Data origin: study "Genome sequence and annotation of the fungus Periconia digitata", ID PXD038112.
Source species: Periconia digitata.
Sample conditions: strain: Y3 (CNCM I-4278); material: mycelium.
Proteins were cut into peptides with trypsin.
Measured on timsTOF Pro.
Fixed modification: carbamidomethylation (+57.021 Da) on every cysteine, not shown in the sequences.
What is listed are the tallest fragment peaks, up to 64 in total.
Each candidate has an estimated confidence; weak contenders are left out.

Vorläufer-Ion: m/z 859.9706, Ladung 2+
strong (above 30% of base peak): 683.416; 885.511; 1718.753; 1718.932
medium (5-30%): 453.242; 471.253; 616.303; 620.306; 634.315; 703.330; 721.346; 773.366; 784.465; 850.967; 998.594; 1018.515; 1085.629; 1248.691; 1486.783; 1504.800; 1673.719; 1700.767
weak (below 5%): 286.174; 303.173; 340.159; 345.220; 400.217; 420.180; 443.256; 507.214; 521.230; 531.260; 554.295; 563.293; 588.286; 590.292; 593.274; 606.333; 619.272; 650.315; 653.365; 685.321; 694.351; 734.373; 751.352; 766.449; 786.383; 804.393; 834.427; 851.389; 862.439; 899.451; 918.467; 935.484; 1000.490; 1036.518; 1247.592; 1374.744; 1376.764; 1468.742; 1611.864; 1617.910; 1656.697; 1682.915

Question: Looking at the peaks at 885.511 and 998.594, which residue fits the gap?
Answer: The difference is 113.083, which corresponds to leucine or isoleucine (L/I), residue mass 113.084.

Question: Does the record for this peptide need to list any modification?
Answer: No, nothing to report.

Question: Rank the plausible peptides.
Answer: TIAGGAYSLTTPAAVAVR - 0.99

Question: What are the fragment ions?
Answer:
y3 345.220
y7 683.416
y8 784.465
y9 885.511
y9++ 443.256
y10 998.594
y11 1085.629
y12 1248.691
y14 1376.764
y16 1504.800
y17 1617.910
b3 286.174
b5 400.217
b6 471.253
b7 634.315
b8 721.346
b9 834.427
b10 935.484
b11 1036.518
y8-H2O 766.449
y16-H2O 1486.783
b6-H2O 453.242
b7-H2O 616.303
b8-H2O 703.330
b11-H2O 1018.515
precursor-H2O++ 850.967
precursor 1718.932

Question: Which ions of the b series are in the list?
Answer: b3, b5, b6, b7, b8, b9, b10 and b11.

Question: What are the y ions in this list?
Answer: y3, y7, y8, y9, y10, y11, y12, y14, y16 and y17.

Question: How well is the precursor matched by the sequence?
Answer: The m/z should be 859.9754 in theory, so the error is -5.6 ppm.

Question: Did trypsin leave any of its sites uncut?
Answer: None were missed.